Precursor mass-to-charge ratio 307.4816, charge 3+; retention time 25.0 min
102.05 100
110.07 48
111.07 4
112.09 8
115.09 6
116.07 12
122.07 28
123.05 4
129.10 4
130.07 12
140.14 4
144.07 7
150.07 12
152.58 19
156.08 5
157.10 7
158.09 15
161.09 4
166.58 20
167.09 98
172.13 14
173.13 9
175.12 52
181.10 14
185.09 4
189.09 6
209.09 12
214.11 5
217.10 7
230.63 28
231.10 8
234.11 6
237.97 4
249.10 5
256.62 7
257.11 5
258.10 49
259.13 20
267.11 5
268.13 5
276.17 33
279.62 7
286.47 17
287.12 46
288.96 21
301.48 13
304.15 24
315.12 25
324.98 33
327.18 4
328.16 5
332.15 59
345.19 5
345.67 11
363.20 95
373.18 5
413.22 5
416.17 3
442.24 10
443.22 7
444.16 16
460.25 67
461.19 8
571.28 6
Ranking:
1. HH[+57.0215]EPSTR 0.30
2. [+57.0215]-HHEPSTR 0.25
3. H[+57.0215]HEPSTR 0.15
Positional isomers that this scan does not fully resolve.
Precursor neutral mass: 919.423 Da
Assignments (best match):
102.05 100 imm(E)
110.07 48 imm(H)
111.07 4 unassigned
112.09 8 imm(R-NH3)
115.09 6 unassigned
116.07 12 unassigned
122.07 28 unassigned
123.05 4 unassigned
129.10 4 unassigned
130.07 12 unassigned
140.14 4 unassigned
144.07 7 unassigned
150.07 12 unassigned
152.58 19 unassigned
156.08 5 unassigned
157.10 7 int(PS-CO)
158.09 15 y1-NH3
161.09 4 int(ST-CO)
166.58 20 b2^2+
167.09 98 unassigned
172.13 14 unassigned
173.13 9 unassigned
175.12 52 y1
181.10 14 unassigned
185.09 4 int(PS)
189.09 6 int(ST)
209.09 12 unassigned
214.11 5 unassigned
217.10 7 unassigned
230.63 28 y4^2+
231.10 8 b3^2+
234.11 6 unassigned
237.97 4 unassigned
249.10 5 unassigned
256.62 7 unassigned
257.11 5 unassigned
258.10 49 unassigned
259.13 20 unassigned
267.11 5 unassigned
268.13 5 unassigned
276.17 33 y2
279.62 7 b4^2+
286.47 17 unassigned
287.12 46 unassigned
288.96 21 unassigned
301.48 13 p-H2O^3+
304.15 24 a2
315.12 25 unassigned
324.98 33 unassigned
327.18 4 unassigned
328.16 5 unassigned
332.15 59 b2
345.19 5 y3-H2O
345.67 11 unassigned
363.20 95 y3
373.18 5 unassigned
413.22 5 unassigned
416.17 3 unassigned
442.24 10 y4-H2O
443.22 7 y4-NH3
444.16 16 unassigned
460.25 67 y4
461.19 8 b3
571.28 6 y5-H2O

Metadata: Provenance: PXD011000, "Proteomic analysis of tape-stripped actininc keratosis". The sample was taken from Homo sapiens. Tape-stripped stratum corneum; RapiGest extraction with sonication and heating, TCEP reduction, iodoacetamide alkylation, trypsin digestion, Oasis HLB desalting; label-free LC-MS/MS on Q Exactive. The peptides result from digestion with trypsin. Instrument used: Q Exactive. Fragmentation used: HCD.